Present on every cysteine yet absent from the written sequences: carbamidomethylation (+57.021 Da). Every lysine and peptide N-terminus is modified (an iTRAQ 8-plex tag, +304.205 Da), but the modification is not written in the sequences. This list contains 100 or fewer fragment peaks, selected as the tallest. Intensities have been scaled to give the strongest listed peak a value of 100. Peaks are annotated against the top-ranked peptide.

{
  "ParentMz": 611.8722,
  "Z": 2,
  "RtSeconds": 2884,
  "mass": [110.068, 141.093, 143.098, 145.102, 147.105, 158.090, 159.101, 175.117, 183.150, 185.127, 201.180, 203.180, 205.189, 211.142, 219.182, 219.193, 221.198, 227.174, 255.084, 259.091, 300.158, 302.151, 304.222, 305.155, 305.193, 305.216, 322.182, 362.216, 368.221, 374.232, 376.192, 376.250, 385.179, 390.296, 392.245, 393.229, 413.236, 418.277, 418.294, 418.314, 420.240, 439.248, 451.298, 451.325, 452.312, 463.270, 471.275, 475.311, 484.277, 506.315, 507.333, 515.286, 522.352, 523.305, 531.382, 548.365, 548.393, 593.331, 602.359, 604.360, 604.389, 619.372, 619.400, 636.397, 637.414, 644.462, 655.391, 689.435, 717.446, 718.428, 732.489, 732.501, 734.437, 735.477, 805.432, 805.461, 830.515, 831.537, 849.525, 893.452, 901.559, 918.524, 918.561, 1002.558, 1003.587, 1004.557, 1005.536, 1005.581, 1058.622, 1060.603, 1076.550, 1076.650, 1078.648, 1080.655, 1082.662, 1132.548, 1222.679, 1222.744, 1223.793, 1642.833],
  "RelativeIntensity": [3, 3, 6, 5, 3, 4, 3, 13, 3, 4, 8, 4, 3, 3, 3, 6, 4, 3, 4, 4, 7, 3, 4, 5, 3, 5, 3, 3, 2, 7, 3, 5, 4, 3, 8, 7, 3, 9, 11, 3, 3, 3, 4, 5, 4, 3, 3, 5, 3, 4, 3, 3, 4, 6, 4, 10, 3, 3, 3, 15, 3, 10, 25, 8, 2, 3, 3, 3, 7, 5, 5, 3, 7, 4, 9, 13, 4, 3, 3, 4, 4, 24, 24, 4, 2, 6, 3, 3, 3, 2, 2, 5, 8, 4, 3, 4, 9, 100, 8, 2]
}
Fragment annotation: 158.090 [y1-NH3]; 175.117 [y1]; 322.182 [y2]; 376.192 [y3-NH3]; 390.296 [a1]; 393.229 [y3]; 418.294 [b1]; 506.315 [y4]; 602.359 [y5-NH3]; 604.360 [b3]; 619.400 [y5]; 717.446 [b4]; 805.461 [y7]; 830.515 [b5]; 901.559 [b6]; 1222.744 [prec]
Putative peptide: LADLLAFR
Conf.: very strong
Not ruled out: none
Mods: only the fixed ones
Chemical formula: C50[13C]7H95N14[15N]O14
Calculated monoisotopic mass: 1221.7388 Da
Explained intensity: 35%
Stretches of unproven order: A2-D3

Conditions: The sample comes from Arachis hypogaea. The proteins were cleaved with trypsin. Which instrument? TripleTOF 5600.